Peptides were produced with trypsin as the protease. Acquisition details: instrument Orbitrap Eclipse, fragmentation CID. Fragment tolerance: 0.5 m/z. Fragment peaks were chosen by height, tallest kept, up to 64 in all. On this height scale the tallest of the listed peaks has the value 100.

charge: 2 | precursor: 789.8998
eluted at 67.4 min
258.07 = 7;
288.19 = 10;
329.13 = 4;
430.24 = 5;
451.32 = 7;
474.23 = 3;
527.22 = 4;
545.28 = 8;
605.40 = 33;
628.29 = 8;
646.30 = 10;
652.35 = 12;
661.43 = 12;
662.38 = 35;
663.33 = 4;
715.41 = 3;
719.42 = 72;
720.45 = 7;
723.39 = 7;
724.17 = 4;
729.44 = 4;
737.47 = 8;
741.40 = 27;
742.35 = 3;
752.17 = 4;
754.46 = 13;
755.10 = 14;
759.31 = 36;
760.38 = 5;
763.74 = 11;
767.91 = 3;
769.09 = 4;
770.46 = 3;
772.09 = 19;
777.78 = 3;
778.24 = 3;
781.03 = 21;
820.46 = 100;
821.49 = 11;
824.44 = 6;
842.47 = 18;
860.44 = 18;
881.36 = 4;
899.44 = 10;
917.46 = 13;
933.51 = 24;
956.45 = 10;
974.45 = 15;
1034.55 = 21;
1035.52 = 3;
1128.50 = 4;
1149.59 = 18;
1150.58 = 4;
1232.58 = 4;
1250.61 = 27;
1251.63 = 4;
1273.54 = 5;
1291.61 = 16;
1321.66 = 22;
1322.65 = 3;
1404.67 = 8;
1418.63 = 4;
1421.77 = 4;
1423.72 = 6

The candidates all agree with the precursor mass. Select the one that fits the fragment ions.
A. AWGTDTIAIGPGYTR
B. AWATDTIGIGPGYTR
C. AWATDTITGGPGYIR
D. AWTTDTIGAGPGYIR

Which one? C, AWATDTITGGPGYIR.

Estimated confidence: confident
Fragment ions: b(2) = 258.07 | y(2) = 288.19 | b(3) = 329.13 | b(4) = 430.24 | y(3) = 451.32 | b(5)-H2O = 527.22 | b(5) = 545.28 | y(5) = 605.40 | b(6)-H2O = 628.29 | b(6) = 646.30 | y(13)-H2O++ = 652.35 | y(13)++ = 661.43 | y(6) = 662.38 | y(6) 13C = 663.33 | y(7) = 719.42 | y(7) 13C = 720.45 | b(7)-H2O = 741.40 | y(14)++ = 754.46 | b(7) = 759.31 | b(7) 13C = 760.38 | precursor-H2O++ = 781.03 | y(8) = 820.46 | y(8) 13C = 821.49 | b(8)-H2O = 842.47 | b(8) = 860.44 | b(9)-H2O = 899.44 | b(9) = 917.46 | y(9) = 933.51 | b(10)-H2O = 956.45 | b(10) = 974.45 | y(10) = 1034.55 | y(10) 13C = 1035.52 | b(12) = 1128.50 | y(11) = 1149.59 | y(11) 13C = 1150.58 | y(12)-H2O = 1232.58 | y(12) = 1250.61 | y(12) 13C = 1251.63 | b(13)-H2O = 1273.54 | b(13) = 1291.61 | y(13) = 1321.66 | y(13) 13C = 1322.65 | b(14) = 1404.67